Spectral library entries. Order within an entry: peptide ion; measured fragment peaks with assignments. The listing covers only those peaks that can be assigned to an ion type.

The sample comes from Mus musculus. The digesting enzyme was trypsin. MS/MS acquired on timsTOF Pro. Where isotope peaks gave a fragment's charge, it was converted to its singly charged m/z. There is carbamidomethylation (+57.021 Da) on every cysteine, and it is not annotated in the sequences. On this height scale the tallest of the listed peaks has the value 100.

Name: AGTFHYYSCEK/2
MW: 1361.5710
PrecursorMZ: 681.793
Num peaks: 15
436.184 1 y3
486.243 1 a5
514.237 5 b5
540.175 2 YSCE internal
608.755 1 y9-H2O++
649.304 3 a6
677.301 2 b6
840.366 1 b7
849.341 11 y6
927.397 2 b8
986.400 13 y7
1133.468 5 y8
1234.527 5 y9
1291.531 3 y10
1362.575 100 prec
Est. probability: 0.99